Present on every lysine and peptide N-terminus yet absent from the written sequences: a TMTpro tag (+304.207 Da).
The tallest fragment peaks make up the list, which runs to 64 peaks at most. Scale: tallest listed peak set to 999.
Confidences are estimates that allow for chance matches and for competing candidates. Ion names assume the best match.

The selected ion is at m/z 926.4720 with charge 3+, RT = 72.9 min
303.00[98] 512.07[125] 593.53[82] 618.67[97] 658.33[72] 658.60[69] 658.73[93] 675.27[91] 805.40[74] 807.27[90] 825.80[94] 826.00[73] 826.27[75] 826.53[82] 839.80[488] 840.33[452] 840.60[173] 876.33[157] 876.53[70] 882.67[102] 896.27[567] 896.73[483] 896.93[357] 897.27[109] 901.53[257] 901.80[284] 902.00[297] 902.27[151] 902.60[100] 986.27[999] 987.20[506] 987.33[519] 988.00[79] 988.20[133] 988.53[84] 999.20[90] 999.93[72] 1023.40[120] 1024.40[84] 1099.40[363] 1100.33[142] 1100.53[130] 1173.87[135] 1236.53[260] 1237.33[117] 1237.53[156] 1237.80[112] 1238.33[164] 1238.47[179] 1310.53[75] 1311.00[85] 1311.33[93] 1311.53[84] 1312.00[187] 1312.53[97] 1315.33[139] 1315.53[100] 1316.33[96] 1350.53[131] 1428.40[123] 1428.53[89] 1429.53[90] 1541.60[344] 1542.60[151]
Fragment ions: y2 +QR 303.00; y8 986.27; y9 +L 1099.40; y10 +H 1236.53; y10 2+ 618.67; y11 2+ +L 675.27; b4 805.40; b5 +A 876.33; b6 +F 1023.40; b6 2+ 512.07; b8 +YE 1315.33; b9 +I 1428.40; b10 +L 1541.60; b11 2+ +H 839.80; b12 2+ +L 896.27; b17 2+ 1173.87; b18 2+ +E 1238.47; y8 M+1 987.20; b6 M+1 1024.40; y9 M+1 1100.33; y10 M+1 1237.33; b10 M+1 1542.60
Sequences that fit:
1. EQQN[Deamidated]AFYEILHLPNLTEEQR [70%]
2. EQ[Deamidated]QNAFYEILHLPNLTEEQR [15%]
3. EQQ[Deamidated]NAFYEILHLPNLTEEQR [10%]

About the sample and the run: The sample was taken from Homo sapiens. Recorded for this sample: material: pluripotent stem cell chromatin; extract: anti-PCGF3+5 chromatin immunoprecipitation (RIME). Protease for the digest: trypsin. The measurements used Orbitrap Fusion Lumos as the mass spectrometer and CID for fragmentation. Fragments were measured at unit resolution, so match them within 0.5 m/z.